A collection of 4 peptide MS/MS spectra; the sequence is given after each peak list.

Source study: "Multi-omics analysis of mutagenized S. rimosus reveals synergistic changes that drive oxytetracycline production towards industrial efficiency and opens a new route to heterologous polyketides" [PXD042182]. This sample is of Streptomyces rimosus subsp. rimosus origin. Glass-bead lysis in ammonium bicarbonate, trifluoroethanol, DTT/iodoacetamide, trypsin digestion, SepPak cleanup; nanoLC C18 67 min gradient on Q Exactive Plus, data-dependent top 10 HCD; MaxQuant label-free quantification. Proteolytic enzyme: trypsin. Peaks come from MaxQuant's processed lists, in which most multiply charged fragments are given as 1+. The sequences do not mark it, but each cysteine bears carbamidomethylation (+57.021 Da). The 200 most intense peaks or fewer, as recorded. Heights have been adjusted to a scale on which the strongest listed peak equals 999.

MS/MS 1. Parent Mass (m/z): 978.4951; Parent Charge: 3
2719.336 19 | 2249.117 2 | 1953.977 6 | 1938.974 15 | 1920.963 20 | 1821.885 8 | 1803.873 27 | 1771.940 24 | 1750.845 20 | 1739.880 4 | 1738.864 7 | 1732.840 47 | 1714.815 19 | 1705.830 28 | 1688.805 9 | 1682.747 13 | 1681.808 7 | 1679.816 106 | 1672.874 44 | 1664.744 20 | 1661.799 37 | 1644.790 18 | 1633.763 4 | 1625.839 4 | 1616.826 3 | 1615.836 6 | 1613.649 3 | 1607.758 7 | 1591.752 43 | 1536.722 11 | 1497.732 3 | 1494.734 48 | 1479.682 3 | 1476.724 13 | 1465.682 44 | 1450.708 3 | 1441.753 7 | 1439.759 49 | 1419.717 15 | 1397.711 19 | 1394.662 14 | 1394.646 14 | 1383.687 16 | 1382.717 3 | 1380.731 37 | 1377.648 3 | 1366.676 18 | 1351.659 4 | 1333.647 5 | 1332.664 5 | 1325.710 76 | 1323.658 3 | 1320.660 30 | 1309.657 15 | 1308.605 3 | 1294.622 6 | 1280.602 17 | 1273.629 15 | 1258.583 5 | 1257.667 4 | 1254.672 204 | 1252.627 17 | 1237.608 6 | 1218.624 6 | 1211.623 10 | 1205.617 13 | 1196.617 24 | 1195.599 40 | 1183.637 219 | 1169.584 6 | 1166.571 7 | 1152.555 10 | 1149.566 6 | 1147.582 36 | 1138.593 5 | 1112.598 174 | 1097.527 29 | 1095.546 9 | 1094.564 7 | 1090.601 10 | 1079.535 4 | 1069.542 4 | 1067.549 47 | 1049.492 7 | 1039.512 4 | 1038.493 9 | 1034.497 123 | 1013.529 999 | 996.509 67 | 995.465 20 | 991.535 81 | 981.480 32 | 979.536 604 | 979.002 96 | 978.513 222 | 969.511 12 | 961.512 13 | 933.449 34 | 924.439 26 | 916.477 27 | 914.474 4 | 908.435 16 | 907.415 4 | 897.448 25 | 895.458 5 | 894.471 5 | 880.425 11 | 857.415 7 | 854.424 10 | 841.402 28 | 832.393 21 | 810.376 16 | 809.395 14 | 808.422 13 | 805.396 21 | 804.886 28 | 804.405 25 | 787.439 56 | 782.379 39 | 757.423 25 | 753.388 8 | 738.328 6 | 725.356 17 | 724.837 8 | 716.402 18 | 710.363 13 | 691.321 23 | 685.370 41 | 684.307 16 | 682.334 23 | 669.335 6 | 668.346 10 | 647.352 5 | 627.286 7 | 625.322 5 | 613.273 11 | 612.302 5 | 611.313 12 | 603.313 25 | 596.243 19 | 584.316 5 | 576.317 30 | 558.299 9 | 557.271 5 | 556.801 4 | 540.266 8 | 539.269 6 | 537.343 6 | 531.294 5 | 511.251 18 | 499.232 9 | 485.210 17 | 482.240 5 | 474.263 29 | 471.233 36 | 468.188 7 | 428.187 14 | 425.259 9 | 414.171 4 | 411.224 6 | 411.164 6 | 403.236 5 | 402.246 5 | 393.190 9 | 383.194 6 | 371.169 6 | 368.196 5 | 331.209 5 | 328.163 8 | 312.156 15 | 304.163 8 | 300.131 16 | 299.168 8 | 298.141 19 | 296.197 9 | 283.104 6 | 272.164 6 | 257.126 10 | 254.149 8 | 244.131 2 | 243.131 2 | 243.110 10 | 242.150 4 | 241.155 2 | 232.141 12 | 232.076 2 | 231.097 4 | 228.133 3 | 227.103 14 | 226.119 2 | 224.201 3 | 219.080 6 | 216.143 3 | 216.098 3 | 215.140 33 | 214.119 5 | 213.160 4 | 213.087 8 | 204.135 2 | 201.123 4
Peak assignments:
mz,ion
304.163,y2 +ER
403.236,y3 +V
474.263,y4 +A
603.313,y5 +E
716.402,y6 +I
787.439,y7 +A
916.477,y8 +E
1013.529,y9 +P
1112.598,y10 +V
556.801,y10^2+
1183.637,y11 +A
1254.672,y12 +A
1325.710,y13 +A
1439.759,y14 +N
1738.864,y18
2249.117,y23
2719.336,y30
215.140,b2 +TL
272.164,b3 +G
557.271,b8
685.370,b9 +K
897.448,b11 +PD
996.509,b12 +V
1067.549,b13 +A
1195.599,b14 +Q
1252.627,b15 +G
1309.657,b16 +G
1366.676,b17 +G
1494.734,b18 +Q
804.886,b19^2+ +N
1679.816,b20 +A
1750.845,b21 +A
1821.885,b22 +A
1920.963,b23 +V
804.405,y16-17^2+
1237.608,y26-17^2+
1351.659,y30-17^2+
254.149,b3-18
368.196,b5-18
482.240,b7-18
668.346,b9-17
383.194,b10-17^2+
880.425,b11-17
1476.724,b18-18
1591.752,b19-17
1661.799,b20-18
1732.840,b21-18
1803.873,b22-18
213.087,internal PD
214.119,internal AAA
227.103,internal PE
228.133,internal LGG
242.150,internal AAV
243.110,internal QN
257.126,internal AQG
298.141,internal PEA
300.131,internal GQN
312.156,internal PDV
328.163,internal NAAA
371.169,internal GQNA
411.224,internal PEAI
511.251,internal PDVAQ
540.266,internal PEAIE
216.143,b2 iso1
1739.880,y18 iso1
Proposed peptides:
1. TLGGGGGGKPDVAQGGGQNAAAVPEAIEAVER (confidence 99%)
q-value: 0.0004
Source protein: Alanine--tRNA ligase (alaS2, A0ABY3ZA84)
Protein's organism: Streptomyces rimosus
Stretches of unproven order: T1-L2, P10-D11, E31-R32

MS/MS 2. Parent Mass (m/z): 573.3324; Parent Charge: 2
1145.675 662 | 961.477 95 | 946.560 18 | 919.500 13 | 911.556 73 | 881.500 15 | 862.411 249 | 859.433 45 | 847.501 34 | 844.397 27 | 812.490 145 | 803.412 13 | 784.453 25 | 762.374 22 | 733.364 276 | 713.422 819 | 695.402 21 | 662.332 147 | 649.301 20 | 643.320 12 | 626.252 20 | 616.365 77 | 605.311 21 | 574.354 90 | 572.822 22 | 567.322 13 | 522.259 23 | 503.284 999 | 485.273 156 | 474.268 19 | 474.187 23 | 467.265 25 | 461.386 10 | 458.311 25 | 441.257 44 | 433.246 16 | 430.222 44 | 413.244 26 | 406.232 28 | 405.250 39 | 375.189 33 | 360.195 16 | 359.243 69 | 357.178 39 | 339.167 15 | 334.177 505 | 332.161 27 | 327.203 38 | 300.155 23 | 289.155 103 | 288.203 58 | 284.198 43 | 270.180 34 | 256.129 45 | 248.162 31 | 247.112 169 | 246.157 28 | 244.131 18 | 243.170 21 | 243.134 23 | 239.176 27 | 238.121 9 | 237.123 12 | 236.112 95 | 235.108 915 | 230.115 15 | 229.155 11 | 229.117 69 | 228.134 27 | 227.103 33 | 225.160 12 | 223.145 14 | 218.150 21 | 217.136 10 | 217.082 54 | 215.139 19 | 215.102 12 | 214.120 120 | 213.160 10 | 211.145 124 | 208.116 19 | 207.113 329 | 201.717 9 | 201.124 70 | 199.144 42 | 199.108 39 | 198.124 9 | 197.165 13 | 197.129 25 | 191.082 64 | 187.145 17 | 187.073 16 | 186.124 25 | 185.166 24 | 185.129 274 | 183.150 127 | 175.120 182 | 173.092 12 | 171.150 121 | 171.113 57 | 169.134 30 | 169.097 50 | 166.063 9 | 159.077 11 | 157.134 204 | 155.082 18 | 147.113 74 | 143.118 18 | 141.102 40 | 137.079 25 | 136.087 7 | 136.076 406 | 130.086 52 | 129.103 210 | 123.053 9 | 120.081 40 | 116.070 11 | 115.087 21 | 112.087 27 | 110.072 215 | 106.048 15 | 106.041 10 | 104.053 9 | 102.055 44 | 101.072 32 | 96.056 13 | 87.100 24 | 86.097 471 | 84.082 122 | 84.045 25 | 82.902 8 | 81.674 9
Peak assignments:
mz,ion
147.113,y1 +K
248.162,y2 +T
406.232,y4 +GT
503.284,y5 +P
616.365,y6 +L
713.422,y7 +P
812.490,y8 +V
911.556,y9 +V
235.108,b2 +YA
334.177,b3 +V
433.246,b4 +V
129.103,y1-18
130.086,y1-17
485.273,y5-18
207.113,a2
405.250,a4
143.118,internal AV-28
155.082,internal PG
159.077,internal GT
169.134,internal VP-28
171.113,internal AV
171.150,internal VV-28
183.150,internal PL-28
197.129,internal VP
199.144,internal VV
211.145,internal PL
238.121,internal PGT-18
256.129,internal PGT
270.180,internal AVV
357.178,internal PGTT
84.082,Imm-K-17
86.097,Imm-L/I
136.076,Imm-Y
87.100,Imm-L/I iso1
137.079,Imm-Y iso1
208.116,a2 iso1
236.112,b2 iso1
Proposed peptides:
1. YAVVPLPGTTK (confidence 99%)
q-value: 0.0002
Source protein: ABC transporter-binding protein (SRIMR7_25510, A0ABY3Z5F7)
Protein's organism: Streptomyces rimosus
Stretches of unproven order: Y1-A2, G8-T9

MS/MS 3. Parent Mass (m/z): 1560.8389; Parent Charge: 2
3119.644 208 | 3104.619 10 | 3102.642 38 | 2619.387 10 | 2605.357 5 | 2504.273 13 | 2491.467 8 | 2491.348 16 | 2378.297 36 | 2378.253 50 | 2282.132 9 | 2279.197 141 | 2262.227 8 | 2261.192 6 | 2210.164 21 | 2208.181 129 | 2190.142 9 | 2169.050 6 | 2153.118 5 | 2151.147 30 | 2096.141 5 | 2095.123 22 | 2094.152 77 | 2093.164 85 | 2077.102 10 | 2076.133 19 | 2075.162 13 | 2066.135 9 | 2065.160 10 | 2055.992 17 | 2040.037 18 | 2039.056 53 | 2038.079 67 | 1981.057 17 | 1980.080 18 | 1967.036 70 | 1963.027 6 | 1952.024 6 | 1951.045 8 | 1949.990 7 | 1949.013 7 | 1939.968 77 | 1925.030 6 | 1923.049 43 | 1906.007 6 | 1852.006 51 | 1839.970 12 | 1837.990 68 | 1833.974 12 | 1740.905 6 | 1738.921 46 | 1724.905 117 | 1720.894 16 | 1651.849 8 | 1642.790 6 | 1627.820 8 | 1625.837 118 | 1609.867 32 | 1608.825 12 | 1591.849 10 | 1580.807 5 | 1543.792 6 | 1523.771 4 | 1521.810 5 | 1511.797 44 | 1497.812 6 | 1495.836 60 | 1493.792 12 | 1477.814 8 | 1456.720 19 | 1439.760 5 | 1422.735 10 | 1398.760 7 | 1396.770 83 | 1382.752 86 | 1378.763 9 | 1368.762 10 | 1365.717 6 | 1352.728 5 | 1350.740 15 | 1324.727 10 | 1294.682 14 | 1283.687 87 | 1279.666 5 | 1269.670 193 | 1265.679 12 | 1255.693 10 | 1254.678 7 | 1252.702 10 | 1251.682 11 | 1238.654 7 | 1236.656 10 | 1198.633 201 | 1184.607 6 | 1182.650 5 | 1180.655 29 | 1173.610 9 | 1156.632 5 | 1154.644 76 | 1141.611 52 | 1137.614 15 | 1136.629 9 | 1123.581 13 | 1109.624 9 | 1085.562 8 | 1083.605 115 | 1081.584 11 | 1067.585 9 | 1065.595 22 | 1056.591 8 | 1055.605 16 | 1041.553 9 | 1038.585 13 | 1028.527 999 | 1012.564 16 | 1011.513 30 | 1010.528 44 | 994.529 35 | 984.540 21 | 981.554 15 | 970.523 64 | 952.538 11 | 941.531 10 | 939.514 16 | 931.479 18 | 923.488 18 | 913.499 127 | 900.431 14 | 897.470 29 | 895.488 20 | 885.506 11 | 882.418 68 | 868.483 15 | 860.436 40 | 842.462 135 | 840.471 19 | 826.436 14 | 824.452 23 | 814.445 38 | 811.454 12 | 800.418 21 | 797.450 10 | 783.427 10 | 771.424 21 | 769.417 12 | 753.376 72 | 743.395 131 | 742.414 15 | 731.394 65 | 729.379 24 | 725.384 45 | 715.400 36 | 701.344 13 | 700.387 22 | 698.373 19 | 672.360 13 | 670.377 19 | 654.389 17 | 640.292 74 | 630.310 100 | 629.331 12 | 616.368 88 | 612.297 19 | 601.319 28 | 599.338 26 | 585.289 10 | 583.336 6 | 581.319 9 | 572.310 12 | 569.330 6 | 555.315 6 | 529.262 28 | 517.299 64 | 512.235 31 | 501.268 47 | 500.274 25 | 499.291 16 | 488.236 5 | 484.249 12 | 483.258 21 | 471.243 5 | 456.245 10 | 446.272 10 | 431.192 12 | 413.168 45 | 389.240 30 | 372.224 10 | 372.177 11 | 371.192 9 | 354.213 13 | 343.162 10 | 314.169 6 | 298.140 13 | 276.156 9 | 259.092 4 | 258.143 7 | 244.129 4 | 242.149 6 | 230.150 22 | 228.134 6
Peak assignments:
mz,ion
276.156,y2 +EK
389.240,y3 +L
517.299,y4 +Q
616.368,y5 +V
731.394,y6 +D
860.436,y7 +E
931.479,y8 +A
1028.527,y9 +P
1141.611,y10 +I
1198.633,y11 +G
1269.670,y12 +A
1382.752,y13 +I
1511.797,y14 +E
1625.837,y15 +N
1724.905,y16 +V
1837.990,y17 +I
1967.036,y18 +E
2038.079,y19 +A
2151.147,y20 +L
2208.181,y21 +G
2279.197,y22 +A
2378.297,y23 +V
2491.348,y24 +I
244.129,b3 +AAT
372.224,b4 +K
501.268,b5 +E
630.310,b6 +E
743.395,b7 +I
842.462,b8 +V
913.499,b9 +A
970.523,b10 +G
1083.605,b11 +L
1154.644,b12 +A
1283.687,b13 +E
1396.770,b14 +I
1495.836,b15 +V
1738.921,b17 +NE
1852.006,b18 +I
1923.049,b19 +A
1980.080,b20 +G
2093.164,b21 +I
258.143,y2-18
499.291,y4-18
500.274,y4-17
599.338,y5-17
1365.717,y13-17
1493.792,y14-18
1608.825,y15-17
1949.013,y18-18
2261.192,y22-18
354.213,b4-18
483.258,b5-18
612.297,b6-18
725.384,b7-18
824.452,b8-18
895.488,b9-18
1065.595,b11-18
1136.629,b12-18
1137.614,b12-17
1265.679,b13-18
1378.763,b14-18
1906.007,b19-17
1963.027,b20-17
2076.133,b21-17
715.400,a7
885.506,a9
1055.605,a11
1255.693,a13
2065.160,a21
228.134,internal VQ
230.150,internal TK
242.149,internal QL
259.092,internal EE
298.140,internal PAE
314.169,internal LAE
343.162,internal VNE
371.192,internal QLE
372.177,internal EEI
413.168,internal PAED
456.245,internal EIVN
471.243,internal EEIV
488.236,internal TKEE
512.235,internal PAEDV
640.292,internal PAEDVQ
2094.152,b21 iso1
Proposed peptides:
1. AATKEEIVAGLAEIVNEIAGIPAEDVQLEK (confidence 99%)
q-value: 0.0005
Source protein: Acyl carrier protein (acpP2, A0ABY3Z7A5)
Protein's organism: Streptomyces rimosus
Stretches of unproven order: A1-T3, E29-K30

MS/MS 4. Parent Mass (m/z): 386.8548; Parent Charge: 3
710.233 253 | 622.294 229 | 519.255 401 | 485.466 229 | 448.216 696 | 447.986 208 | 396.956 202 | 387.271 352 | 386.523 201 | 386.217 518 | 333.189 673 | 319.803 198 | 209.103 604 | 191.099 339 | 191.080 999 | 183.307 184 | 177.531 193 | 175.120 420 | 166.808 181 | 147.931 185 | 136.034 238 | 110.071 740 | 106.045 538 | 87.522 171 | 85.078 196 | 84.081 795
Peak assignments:
mz,ion
175.120,y1 +R
333.189,y3 +SA
448.216,y4 +D
519.255,y5 +A
209.103,b2 +AH
622.294,b7-18
110.071,Imm-H
Proposed peptides:
1. AHSAATTADSAR (confidence 90%)
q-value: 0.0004
Source protein: SprT-like domain-containing protein (SRIMR7_11115, A0ABY3YZH4)
Protein's organism: Streptomyces rimosus
Stretches of unproven order: A1-H2, S3-T7, S10-A11